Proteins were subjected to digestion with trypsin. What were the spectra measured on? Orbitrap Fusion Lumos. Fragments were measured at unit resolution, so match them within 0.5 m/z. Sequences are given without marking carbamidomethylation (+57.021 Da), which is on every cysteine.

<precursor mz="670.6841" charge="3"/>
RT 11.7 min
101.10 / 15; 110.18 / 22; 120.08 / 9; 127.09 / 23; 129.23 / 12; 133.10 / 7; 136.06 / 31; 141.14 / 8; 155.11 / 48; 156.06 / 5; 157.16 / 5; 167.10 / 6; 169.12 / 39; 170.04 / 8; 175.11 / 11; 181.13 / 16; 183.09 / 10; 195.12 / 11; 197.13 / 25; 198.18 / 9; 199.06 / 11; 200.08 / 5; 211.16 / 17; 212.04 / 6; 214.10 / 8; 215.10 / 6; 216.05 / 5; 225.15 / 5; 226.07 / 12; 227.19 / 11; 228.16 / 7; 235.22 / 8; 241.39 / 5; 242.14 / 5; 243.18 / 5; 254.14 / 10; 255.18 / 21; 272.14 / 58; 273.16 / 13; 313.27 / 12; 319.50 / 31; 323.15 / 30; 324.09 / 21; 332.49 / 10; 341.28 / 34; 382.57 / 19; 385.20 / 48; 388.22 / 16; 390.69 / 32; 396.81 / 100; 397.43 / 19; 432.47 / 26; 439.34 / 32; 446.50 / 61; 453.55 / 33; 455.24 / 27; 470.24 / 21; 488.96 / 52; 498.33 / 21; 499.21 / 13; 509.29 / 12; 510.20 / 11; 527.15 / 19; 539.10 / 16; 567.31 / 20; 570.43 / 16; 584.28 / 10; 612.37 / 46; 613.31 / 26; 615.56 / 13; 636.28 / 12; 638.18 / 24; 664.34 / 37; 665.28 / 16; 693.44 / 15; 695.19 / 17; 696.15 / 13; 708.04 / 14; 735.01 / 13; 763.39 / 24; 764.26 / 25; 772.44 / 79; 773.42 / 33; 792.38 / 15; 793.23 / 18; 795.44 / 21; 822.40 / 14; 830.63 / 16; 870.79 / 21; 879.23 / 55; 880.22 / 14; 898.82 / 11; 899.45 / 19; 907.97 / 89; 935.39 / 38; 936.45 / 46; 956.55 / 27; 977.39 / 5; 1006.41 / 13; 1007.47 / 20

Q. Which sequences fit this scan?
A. {"VPGPAFGHQIAYCNLLPR": "99%"}

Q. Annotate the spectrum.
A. 110.18 imm H, 120.08 imm F, 136.06 imm Y, 157.16 y1-18, 169.12 a2, 175.11 y1, 197.13 b2, 254.14 b3, 272.14 y2, 323.15 a4, 385.20 y3, 446.50 b9^2+, 498.33 y4, 612.37 y5, 763.39 b8, 772.44 y6, 773.42 y6 M+1, 830.63 y14^2+, 879.23 y15^2+, 935.39 y7, 1006.41 y8